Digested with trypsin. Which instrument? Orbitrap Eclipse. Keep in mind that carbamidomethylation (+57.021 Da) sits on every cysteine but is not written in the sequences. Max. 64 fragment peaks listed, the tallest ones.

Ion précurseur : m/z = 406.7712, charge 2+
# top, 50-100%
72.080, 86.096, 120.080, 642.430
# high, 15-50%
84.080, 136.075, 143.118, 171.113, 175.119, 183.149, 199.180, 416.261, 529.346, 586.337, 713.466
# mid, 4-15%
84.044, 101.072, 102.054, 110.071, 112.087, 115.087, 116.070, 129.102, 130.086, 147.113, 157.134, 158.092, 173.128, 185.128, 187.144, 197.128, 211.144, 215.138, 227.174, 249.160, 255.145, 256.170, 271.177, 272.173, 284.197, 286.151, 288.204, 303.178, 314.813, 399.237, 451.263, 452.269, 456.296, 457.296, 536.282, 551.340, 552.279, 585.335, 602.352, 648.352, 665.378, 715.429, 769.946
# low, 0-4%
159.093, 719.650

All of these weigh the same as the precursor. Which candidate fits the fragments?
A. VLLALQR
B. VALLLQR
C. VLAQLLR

(B)

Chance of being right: 0.99
Identified fragments: V immonium = 72.080, Q-NH3 immonium = 84.044, L/I immonium = 86.096, Q immonium = 101.072, R-NH3 immonium = 112.087, a2 = 143.118, internal AL-CO = 157.134, y1-NH3 = 158.092, b2 = 171.113, y1 = 175.119, internal AL = 185.128, internal LL-CO = 199.180, internal LL = 227.174, b3 = 284.197, y2-NH3 = 286.151, y2 = 303.178, y3-NH3 = 399.237, y3 = 416.261, y4 = 529.346, y5 = 642.430, y6 = 713.466